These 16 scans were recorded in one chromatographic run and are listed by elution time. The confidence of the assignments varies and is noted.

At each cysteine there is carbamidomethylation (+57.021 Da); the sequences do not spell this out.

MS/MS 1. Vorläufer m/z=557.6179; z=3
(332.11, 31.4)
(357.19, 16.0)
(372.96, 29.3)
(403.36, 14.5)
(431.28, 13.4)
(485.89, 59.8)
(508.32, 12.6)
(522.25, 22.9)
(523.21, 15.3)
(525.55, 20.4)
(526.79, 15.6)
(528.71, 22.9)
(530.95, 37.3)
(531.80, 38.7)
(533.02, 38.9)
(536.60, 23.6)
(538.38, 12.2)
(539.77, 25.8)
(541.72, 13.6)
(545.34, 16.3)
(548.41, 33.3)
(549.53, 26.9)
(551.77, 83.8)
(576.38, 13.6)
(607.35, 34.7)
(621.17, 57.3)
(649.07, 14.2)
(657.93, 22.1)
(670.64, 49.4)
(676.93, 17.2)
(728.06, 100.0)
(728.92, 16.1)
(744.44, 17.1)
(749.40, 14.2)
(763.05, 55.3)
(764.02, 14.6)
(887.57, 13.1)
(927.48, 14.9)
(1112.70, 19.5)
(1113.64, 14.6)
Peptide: SEDVKPAAEHSYPLK
How sure: 0.99
Other possibilities: none in contention
Bond coverage: 11 of 14
Residues the ladder does not order: A7-E9, P13-L14
Labelled peaks: 332.11 is b3, 357.19 is y3, 372.96 is y6(2+), 431.28 is b4, 485.89 is y13(3+), 508.32 is y9(2+), 528.71 is y14(3+), 533.02 is b10(2+), 551.77 is precursor-18(3+), 576.38 is b11(2+), 607.35 is y5, 621.17 is y11(2+), 649.07 is b12-18(2+), 657.93 is b12(2+), 670.64 is y12(2+), 728.06 is y13(2+), 744.44 is y6, 763.05 is b14(2+), 927.48 is b9, 1112.70 is y10, 1113.64 is y10 isotope

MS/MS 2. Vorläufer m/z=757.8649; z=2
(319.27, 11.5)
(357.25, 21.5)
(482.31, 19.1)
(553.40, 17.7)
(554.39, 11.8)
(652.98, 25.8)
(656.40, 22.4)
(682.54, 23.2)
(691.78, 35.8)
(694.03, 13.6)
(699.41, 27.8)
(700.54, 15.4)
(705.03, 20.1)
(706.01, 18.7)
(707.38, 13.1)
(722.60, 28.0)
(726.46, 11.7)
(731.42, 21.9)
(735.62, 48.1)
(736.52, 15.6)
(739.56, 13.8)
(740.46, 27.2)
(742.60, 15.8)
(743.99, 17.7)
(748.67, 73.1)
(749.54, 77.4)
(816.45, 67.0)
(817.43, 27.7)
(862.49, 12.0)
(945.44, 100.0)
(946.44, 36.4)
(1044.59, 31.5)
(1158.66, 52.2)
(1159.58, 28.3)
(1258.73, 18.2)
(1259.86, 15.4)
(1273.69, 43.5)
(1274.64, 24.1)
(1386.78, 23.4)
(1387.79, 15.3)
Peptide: KLDNVEGNYYSGR
How sure: 0.99
Other possibilities: none in contention
Bond coverage: 8 of 12
Residues the ladder does not order: G7-Y9, S11-R13
Labelled peaks: 319.27 is y3, 357.25 is b3, 482.31 is y4, 553.40 is b5-17, 694.03 is y12(2+), 699.41 is b6, 700.54 is b6 isotope, 748.67 is precursor-18(2+), 816.45 is y7, 817.43 is y7 isotope, 945.44 is y8, 946.44 is y8 isotope, 1044.59 is y9, 1158.66 is y10, 1159.58 is y10 isotope, 1273.69 is y11, 1274.64 is y11 isotope, 1386.78 is y12, 1387.79 is y12 isotope

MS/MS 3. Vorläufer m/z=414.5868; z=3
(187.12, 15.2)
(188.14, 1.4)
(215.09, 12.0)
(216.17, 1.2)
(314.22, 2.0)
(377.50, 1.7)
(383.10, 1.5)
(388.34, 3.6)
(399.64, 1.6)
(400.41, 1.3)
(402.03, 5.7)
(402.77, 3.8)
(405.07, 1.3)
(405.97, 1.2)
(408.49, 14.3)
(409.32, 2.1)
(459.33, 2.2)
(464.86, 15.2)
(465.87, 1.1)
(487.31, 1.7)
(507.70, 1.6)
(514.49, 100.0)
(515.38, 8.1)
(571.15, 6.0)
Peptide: TLVLAEKPSVGK
How sure: 0.90
Other possibilities: none in contention
Bond coverage: 4 of 11
Residues the ladder does not order: A5-K12
Labelled peaks: 187.12 is a2 or y2-17, 215.09 is b2, 408.49 is y8(2+), 464.86 is y9(2+), 514.49 is y10(2+), 571.15 is y11(2+)

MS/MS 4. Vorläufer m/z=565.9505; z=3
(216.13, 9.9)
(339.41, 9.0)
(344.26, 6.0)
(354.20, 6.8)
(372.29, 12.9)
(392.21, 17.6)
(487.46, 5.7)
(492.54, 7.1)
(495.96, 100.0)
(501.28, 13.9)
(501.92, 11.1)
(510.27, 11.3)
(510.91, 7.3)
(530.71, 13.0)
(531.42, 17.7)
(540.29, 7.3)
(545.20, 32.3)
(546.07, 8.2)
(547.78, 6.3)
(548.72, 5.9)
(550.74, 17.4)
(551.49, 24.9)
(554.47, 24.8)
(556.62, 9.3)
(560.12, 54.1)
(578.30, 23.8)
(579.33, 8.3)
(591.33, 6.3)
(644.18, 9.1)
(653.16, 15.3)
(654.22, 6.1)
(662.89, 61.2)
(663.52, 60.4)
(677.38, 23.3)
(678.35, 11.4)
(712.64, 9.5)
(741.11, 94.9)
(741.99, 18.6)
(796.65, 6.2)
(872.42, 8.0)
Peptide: NTGVPVHNSIVWGCR
How sure: 0.99
Other possibilities: none in contention
Bond coverage: 7 of 14
Residues the ladder does not order: N1-T2, P5-H7, N8-I10, G13-R15
Labelled peaks: 216.13 is b2, 339.41 is y5(2+), 354.20 is b4-18, 372.29 is b4, 392.21 is y3, 487.46 is y8-18(2+), 495.96 is y8(2+), 501.28 is b10-18(2+), 510.27 is b10(2+), 540.29 is a6, 578.30 is y4, 579.33 is y4 isotope, 653.16 is b12(2+), 662.89 is y11(2+), 677.38 is y5, 678.35 is y5 isotope, 712.64 is y12(2+), 741.11 is y13(2+)

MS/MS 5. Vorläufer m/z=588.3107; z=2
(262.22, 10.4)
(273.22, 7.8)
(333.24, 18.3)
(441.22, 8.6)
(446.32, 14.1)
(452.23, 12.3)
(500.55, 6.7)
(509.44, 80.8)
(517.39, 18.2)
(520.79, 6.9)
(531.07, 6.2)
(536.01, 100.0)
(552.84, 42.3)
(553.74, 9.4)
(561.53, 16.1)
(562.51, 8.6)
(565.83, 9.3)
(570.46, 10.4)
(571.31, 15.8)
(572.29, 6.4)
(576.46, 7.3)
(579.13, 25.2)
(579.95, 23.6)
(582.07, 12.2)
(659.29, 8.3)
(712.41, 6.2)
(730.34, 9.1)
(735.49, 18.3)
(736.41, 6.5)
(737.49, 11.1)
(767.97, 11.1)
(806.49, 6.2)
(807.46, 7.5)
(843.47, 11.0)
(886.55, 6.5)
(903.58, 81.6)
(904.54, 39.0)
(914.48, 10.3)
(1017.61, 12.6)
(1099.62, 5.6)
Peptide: SANPAFAAIASR
How sure: 0.99
Other possibilities: none in contention
Bond coverage: 8 of 11
Residues the ladder does not order: S1-A2, F6-A7, S11-R12
Labelled peaks: 262.22 is y2, 273.22 is b3, 333.24 is y3, 441.22 is b5, 446.32 is y4, 452.23 is y9(2+), 509.44 is y10(2+), 517.39 is y5, 536.01 is y11-18(2+), 570.46 is y6-18 or b6-18, 571.31 is b6-17, 572.29 is b6-17 isotope, 659.29 is b7, 712.41 is b8-18, 730.34 is b8, 735.49 is y7, 736.41 is y7 isotope, 806.49 is y8, 843.47 is b9, 903.58 is y9, 904.54 is y9 isotope, 914.48 is b10, 1017.61 is y10

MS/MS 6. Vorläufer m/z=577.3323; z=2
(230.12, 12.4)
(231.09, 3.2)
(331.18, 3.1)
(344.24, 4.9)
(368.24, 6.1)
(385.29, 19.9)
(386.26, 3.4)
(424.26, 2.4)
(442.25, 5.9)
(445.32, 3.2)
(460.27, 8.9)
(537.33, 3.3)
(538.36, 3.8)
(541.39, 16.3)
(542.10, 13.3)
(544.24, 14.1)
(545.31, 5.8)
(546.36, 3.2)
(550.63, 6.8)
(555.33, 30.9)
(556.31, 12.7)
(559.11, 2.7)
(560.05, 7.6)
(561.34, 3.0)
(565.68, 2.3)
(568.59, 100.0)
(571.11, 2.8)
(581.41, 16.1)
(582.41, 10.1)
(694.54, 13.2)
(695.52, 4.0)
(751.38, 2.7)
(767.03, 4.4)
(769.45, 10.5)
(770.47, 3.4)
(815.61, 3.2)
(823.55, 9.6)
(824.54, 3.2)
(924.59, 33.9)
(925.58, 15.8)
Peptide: TQTEIPVPLR
How sure: 0.99
Other possibilities: none in contention
Bond coverage: 5 of 9
Residues the ladder does not order: T1-Q2, P6-V7, P8-R10
Labelled peaks: 230.12 is b2, 331.18 is b3, 368.24 is y3-17, 385.29 is y3, 386.26 is y3 isotope, 442.25 is b4-18, 460.27 is b4, 555.33 is b5-18, 568.59 is precursor-18(2+), 581.41 is y5, 694.54 is y6, 695.52 is y6 isotope, 751.38 is b7-18, 769.45 is b7, 770.47 is b7 isotope, 823.55 is y7, 824.54 is y7 isotope, 924.59 is y8, 925.58 is y8 isotope

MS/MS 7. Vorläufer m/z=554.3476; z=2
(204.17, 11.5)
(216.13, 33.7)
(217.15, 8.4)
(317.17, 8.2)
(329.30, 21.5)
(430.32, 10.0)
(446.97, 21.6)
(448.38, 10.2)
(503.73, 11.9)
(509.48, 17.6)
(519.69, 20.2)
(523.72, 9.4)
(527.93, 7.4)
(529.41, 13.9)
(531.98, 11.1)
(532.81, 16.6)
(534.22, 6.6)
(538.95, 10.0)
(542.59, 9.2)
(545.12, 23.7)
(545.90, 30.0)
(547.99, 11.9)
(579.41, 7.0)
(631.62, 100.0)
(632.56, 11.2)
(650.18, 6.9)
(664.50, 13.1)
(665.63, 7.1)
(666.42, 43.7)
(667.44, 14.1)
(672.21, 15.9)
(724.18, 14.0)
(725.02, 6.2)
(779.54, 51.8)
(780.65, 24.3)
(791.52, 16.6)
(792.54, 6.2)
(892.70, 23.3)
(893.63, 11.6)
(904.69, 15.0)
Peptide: TNIIHVIIGK
How sure: 0.99
Other possibilities: none in contention
Bond coverage: 7 of 9
Residues the ladder does not order: T1-N2, G9-K10
Labelled peaks: 204.17 is y2, 216.13 is b2, 317.17 is y3, 329.30 is b3, 430.32 is y4, 446.97 is y8(2+), 529.41 is y5, 579.41 is b5, 666.42 is y6, 667.44 is y6 isotope, 779.54 is y7, 780.65 is y7 isotope, 791.52 is b7, 792.54 is b7 isotope, 892.70 is y8, 893.63 is y8 isotope, 904.69 is b8

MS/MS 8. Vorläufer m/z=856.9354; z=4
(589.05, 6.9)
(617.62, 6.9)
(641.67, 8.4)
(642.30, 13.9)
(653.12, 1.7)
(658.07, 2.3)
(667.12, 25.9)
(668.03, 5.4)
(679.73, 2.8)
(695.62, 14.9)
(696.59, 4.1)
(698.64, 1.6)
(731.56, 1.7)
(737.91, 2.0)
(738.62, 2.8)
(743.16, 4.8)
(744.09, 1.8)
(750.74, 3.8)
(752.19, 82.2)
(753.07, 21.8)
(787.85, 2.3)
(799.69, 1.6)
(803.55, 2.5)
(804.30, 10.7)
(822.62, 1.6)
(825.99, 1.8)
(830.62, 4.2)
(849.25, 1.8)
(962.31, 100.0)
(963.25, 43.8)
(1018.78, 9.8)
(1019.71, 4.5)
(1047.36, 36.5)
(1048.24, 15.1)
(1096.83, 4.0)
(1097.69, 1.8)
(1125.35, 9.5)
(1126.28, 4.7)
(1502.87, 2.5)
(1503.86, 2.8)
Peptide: YPHTHIVASGLGVGLPEGQMGNSEVGHLNLGAGR
How sure: 0.60
Other possibilities: none in contention
Labelled peaks: 589.05 is b11(2+), 617.62 is b12(2+), 641.67 is y19(3+), 667.12 is b13(2+), 695.62 is b14(2+) or b21-18(3+), 752.19 is b15(2+), 962.31 is y19(2+), 1018.78 is y20(2+), 1047.36 is y21(2+), 1096.83 is y22(2+), 1125.35 is y23(2+), 1502.87 is b15, 1503.86 is b15 isotope

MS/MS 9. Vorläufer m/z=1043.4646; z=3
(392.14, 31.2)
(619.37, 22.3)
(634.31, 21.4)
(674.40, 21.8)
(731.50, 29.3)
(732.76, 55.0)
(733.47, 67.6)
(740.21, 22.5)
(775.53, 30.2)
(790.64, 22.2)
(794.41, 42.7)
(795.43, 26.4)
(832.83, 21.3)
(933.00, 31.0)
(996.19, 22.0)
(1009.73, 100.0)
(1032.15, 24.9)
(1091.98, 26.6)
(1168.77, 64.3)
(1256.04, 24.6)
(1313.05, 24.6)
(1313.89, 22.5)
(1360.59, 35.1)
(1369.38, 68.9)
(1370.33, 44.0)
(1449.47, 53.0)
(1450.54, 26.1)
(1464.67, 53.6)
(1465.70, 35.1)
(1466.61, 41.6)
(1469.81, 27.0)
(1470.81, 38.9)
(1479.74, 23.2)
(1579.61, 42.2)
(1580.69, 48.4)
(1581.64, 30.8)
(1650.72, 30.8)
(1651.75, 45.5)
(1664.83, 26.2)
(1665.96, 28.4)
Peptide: ELDHAQEAAAEVTIADPESDEICELCGR
How sure: 0.90
Other possibilities: none in contention
Bond coverage: 9 of 27
Residues the ladder does not order: E1-V12, T13-I14, P17-I22, G27-R28
Labelled peaks: 392.14 is y3, 634.31 is y5, 674.40 is b13-18(2+), 732.76 is y12(2+), 740.21 is b14(2+), 775.53 is b15(2+), 790.64 is y13(2+), 794.41 is y6, 832.83 is b16(2+), 933.00 is y16(2+), 1313.05 is b24(2+), 1369.38 is b25(2+), 1449.47 is b26(2+), 1464.67 is y12, 1465.70 is y12 isotope, 1579.61 is y13, 1580.69 is y13 isotope, 1650.72 is y14, 1664.83 is b16, 1665.96 is b16 isotope

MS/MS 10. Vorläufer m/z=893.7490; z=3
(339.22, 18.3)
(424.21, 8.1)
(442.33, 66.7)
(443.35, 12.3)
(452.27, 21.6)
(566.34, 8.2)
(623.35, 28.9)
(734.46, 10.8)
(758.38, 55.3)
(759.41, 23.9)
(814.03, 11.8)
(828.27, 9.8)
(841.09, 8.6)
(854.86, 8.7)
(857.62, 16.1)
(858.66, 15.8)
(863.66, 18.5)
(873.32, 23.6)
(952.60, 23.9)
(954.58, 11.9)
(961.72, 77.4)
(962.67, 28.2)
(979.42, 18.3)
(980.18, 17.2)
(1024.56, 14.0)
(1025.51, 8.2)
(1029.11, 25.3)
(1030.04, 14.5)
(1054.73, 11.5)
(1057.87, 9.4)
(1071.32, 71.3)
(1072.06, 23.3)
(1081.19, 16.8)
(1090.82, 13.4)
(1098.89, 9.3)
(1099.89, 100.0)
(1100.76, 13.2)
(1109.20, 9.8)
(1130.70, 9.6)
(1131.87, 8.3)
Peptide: ACGLVSGIPVVCGGGDGVCAAVGTGCTK
How sure: 0.60
Other possibilities: none in contention
Labelled peaks: 566.34 is y5, 623.35 is y6, 758.38 is b8, 759.41 is b8 isotope, 814.03 is y17(2+), 863.66 is y18(2+), 954.58 is b10, 961.72 is y20(2+), 979.42 is b21(2+), 1024.56 is y10, 1025.51 is y10 isotope, 1029.11 is b22(2+), 1057.87 is b23(2+)

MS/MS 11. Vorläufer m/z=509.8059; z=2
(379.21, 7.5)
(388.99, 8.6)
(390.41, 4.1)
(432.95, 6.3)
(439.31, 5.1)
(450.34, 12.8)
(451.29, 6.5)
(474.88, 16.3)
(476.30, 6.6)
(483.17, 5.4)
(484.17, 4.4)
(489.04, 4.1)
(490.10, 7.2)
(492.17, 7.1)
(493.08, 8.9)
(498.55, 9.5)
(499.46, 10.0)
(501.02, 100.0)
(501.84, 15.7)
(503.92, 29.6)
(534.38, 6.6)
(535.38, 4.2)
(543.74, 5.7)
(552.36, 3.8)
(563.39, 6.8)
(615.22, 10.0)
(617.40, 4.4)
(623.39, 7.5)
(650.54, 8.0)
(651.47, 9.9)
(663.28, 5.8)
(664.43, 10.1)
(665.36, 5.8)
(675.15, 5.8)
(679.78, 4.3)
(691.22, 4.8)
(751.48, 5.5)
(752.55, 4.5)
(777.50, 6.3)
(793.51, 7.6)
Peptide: QLLTLAGFR
How sure: 0.99
Other possibilities: none in contention
Bond coverage: 5 of 8
Residues the ladder does not order: Q1-L2, G7-R9
Labelled peaks: 379.21 is y3, 439.31 is b4-17, 450.34 is y4, 501.02 is precursor-18(2+), 552.36 is b5-17, 563.39 is y5, 623.39 is b6-17, 664.43 is y6, 777.50 is y7

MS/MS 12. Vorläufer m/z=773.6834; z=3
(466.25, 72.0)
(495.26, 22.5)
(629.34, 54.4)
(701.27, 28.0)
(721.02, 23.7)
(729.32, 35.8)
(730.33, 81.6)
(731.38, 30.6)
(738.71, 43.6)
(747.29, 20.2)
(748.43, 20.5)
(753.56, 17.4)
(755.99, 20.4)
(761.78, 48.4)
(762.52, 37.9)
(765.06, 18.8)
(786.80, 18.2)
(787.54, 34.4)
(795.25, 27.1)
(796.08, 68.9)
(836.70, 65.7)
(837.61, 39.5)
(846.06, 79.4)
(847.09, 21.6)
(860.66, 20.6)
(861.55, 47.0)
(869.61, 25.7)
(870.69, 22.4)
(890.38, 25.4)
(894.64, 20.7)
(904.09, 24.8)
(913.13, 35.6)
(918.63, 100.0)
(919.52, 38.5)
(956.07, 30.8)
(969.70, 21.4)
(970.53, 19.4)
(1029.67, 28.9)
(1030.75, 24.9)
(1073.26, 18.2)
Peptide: AEFFSFGTNDLTQMTYGFSR
How sure: 0.90
Other possibilities: none in contention
Bond coverage: 10 of 19
Residues the ladder does not order: A1-F4, G7-Q13
Labelled peaks: 466.25 is y4, 495.26 is b4, 629.34 is y5, 721.02 is b13-18(2+), 729.32 is b6, 730.33 is y6, 731.38 is y6 isotope, 796.08 is y14(2+), 846.06 is b15(2+), 861.55 is y7, 869.61 is y15(2+), 904.09 is y16-18(2+), 913.13 is y16(2+), 918.63 is b16-18(2+), 956.07 is b17(2+), 1029.67 is b18(2+), 1073.26 is b19(2+)

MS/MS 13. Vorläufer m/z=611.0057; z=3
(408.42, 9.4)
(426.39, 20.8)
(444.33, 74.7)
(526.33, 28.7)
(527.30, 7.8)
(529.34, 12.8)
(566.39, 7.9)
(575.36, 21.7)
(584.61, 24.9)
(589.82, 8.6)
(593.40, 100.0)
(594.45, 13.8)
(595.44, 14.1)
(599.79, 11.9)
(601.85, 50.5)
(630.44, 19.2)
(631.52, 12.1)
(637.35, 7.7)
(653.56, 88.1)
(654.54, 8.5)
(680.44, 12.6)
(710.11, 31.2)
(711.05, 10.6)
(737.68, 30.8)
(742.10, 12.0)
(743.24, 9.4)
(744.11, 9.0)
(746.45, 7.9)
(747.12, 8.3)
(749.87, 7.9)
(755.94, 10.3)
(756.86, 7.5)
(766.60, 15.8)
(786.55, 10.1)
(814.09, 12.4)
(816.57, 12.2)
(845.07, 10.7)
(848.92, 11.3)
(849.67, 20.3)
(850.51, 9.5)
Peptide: ADLLLPNITEACFLLK
How sure: 0.90
Other possibilities: none in contention
Bond coverage: 6 of 15
Residues the ladder does not order: A1-L3, P6-N7, I8-A11, C12-L14, L15-K16
Labelled peaks: 526.33 is b5, 527.30 is b5 isotope, 653.56 is y11(2+), 680.44 is y5, 710.11 is y12(2+), 737.68 is b7, 766.60 is y13(2+), 786.55 is b14(2+)

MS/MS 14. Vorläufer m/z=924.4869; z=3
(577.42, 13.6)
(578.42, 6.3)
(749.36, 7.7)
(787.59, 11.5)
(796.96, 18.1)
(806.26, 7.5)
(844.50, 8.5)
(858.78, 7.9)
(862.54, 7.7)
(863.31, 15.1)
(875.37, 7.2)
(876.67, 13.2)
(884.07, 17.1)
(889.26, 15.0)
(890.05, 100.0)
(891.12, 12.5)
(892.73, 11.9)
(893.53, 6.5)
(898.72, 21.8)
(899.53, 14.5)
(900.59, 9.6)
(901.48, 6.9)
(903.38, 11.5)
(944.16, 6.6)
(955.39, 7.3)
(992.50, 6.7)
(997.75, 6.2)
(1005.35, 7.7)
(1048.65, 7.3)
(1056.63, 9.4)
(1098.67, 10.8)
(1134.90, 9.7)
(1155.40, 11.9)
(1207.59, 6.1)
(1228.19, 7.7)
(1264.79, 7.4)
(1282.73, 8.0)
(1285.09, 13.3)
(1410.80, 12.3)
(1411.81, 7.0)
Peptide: TLGINEIEDIALGASLLGAGGGGDPYIGK
How sure: 0.90
Other possibilities: none in contention
Bond coverage: 8 of 28
Residues the ladder does not order: T1-I10, A11-L12, G13-A14, S15-L17, G18-G20, G21-D24, P25-Y26, G28-K29
Labelled peaks: 577.42 is y5, 578.42 is y5 isotope, 796.96 is b16-18(2+), 862.54 is b17(2+), 863.31 is y9, 903.38 is y10-17, 955.39 is b20(2+), 1048.65 is y12, 1098.67 is b10, 1228.19 is b26(2+), 1264.79 is b12-18, 1282.73 is b12, 1285.09 is b27(2+), 1410.80 is b14, 1411.81 is b14 isotope

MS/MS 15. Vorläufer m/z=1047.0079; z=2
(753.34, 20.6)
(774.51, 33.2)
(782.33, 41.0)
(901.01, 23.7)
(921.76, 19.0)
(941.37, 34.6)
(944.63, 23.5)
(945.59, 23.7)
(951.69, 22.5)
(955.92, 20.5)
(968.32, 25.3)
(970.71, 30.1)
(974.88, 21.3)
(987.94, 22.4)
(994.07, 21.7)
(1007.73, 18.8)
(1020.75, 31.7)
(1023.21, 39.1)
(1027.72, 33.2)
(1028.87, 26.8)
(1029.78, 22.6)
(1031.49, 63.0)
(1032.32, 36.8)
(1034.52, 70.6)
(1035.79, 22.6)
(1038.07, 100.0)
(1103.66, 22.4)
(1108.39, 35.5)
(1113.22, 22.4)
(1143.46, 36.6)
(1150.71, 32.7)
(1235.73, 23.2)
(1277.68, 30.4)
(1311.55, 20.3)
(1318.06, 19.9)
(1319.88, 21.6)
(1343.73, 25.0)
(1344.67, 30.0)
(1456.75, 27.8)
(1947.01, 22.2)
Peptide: HSIGEIIAEVFDEYVEDK
How sure: 0.90
Other possibilities: none in contention
Bond coverage: 5 of 17
Residues the ladder does not order: H1-I6, A8-E9, V10-D12, E13-D17
Labelled peaks: 782.33 is y6, 1031.49 is b10-18, 1032.32 is b10-18 isotope, 1038.07 is precursor-18(2+), 1143.46 is y9, 1311.55 is b12, 1343.73 is y11, 1456.75 is y12, 1947.01 is b17

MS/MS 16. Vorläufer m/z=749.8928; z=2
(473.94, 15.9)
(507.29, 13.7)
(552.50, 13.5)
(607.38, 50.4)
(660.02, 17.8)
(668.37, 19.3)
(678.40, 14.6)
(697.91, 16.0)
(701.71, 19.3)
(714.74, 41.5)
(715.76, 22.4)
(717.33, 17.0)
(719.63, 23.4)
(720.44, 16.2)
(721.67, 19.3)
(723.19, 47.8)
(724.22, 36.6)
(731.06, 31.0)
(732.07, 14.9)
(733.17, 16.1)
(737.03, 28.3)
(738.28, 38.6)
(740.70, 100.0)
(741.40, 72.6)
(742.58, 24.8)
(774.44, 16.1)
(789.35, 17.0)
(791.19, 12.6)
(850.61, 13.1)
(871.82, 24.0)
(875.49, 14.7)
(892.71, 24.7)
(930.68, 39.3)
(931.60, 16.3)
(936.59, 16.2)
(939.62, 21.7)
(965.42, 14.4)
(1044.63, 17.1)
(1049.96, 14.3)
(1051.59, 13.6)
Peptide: QLVNNPLICQSGR
How sure: 0.90
Other possibilities: none in contention
Bond coverage: 3 of 12
Residues the ladder does not order: Q1-N4, P6-I8, C9-R13
Labelled peaks: 552.50 is b5-17, 607.38 is y5, 740.70 is precursor-18(2+), 892.71 is b8, 930.68 is y8, 931.60 is y8 isotope, 1044.63 is y9

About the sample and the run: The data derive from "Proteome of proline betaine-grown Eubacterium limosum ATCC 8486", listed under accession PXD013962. The analysed material came from Eubacterium limosum. Experimental condition: strain: ATCC 8486; material: cells; medium: defined medium with 50 mM proline betaine; treatment: growth substrate proline betaine. Enzymatic digestion was performed using trypsin. Recorded on Orbitrap Fusion. Fragment masses are of low resolution, good to about 0.5 m/z.